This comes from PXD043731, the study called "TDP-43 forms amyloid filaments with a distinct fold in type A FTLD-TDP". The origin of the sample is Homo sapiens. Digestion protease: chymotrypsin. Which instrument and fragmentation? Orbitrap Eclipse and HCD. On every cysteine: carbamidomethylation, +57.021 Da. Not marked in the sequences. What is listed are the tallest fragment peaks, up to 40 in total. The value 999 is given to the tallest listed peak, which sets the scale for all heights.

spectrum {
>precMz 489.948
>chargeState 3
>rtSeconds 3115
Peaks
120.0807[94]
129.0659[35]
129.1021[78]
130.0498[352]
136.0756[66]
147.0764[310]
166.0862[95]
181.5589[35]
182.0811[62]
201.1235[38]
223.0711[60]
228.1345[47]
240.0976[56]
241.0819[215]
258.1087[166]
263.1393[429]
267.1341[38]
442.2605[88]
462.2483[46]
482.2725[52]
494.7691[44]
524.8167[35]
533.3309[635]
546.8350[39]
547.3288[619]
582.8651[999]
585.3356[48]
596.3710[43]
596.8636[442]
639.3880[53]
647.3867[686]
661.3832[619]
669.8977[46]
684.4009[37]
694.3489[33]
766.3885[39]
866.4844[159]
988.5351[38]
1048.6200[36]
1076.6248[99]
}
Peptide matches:
- SAIRERLGPLVEQ (fairly high, 90%)
Modifications: none; Molecular formula: C63H110N20O20; From protein: Apolipoprotein E (APOE, P02649); Residues: 193-205; Taxon: Homo sapiens; Specificity: one end was not made by the enzyme
What each peak is: {"547.33": "b10^2+", "661.38": "b12^2+", "596.86": "b11^2+", "130.05": "y1-17", "147.08": "y1", "258.11": "y2-18", "866.48": "b8-17", "1076.62": "b10-17", "442.26": "b8^2+", "482.27": "b9-17^2+", "129.07": "y1-18"}